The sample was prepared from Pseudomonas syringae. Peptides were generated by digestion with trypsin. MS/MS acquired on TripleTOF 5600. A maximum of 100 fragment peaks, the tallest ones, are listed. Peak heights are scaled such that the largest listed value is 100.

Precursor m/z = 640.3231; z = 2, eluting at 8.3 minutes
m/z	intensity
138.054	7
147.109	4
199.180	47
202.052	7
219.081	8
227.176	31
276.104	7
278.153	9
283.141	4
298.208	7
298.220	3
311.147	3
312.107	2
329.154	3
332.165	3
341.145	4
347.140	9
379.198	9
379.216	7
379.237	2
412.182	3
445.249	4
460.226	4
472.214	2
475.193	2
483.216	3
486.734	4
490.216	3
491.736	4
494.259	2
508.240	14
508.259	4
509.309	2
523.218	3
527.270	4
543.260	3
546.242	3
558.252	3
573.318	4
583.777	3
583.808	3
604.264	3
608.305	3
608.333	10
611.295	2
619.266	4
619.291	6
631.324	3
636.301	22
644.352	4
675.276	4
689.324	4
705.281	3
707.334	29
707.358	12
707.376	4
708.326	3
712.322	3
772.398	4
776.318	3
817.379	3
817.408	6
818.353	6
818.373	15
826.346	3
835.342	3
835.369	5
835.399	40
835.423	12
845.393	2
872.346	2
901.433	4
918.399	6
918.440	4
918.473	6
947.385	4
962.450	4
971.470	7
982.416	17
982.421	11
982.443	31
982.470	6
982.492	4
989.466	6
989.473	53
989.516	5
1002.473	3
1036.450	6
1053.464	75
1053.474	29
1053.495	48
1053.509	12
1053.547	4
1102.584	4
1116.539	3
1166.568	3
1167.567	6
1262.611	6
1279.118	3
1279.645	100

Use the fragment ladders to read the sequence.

The precursor ion at m/z 640.3231 carries charge 2+, so its neutral mass is 1278.632 Da.

y series (read from the C-terminus; start 19.018, water plus a proton):
y2 278.153: +259.135 = a gap that fits K + M (order open)
y3 379.198: +101.045 = T
y4 508.240: +129.042 = E
y5 636.301: +128.061 = Q
y6 707.334: +71.033 = A
y7 835.399: +128.065 = Q
y8 982.443: +147.044 = M(+15.99)
y9 1053.474: +71.031 = A
y10 1166.568: +113.094 = L/I
MH+ - last y ion: 113.07 = L/I

The b ions, taken from the N-terminus, build up from a proton (1.007):
b2 227.176: +226.169 = perhaps L/I + L/I
b3 298.208: +71.032 = A
b4 445.249: +147.041 = M(+15.99)
b6 644.352: +199.103 = a gap that fits A + Q (order open)
b7 772.398: +128.046 = Q
b8 901.433: +129.035 = E
b9 1002.473: +101.040 = T
Spacing between the final b ion and MH+ minus water: 259.16 = a gap that fits K + M (order open)

From these steps alone: LLAM(ox)QAQET(259.135 Da). L is written for L/I.

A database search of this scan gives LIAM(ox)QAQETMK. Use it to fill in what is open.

MK accounts for the 259.135 gap (calc. 259.135).
Total: 1278.631 Da calculated, 1278.632 Da from the precursor.

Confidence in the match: almost certain
What each peak is: y9-CH4SO at 989.473, a2 at 199.180, y7 at 835.399, b2 at 227.176, y8 at 982.443, y9 at 1053.474, y6 at 707.334, y5 at 636.301, y7-NH3 at 818.373, y4 at 508.240, y3 at 379.198, y2 at 278.153, internal AM(ox)Q at 347.140, b3 at 298.208, y9-NH3 at 1036.450, b4 at 445.249, b8 at 901.433, y5-NH3 at 619.266, b6 at 644.352, y6-H2O at 689.324, b7 at 772.398, y8-NH3²⁺ at 483.216, y10²⁺ at 583.777, b9 at 1002.473, y10 at 1166.568, internal IAM(ox) at 332.165, parent-H2O²⁺ at 631.324, y7-H2O at 817.379, internal M(ox)QAQ at 475.193, b5-CH4SO at 509.309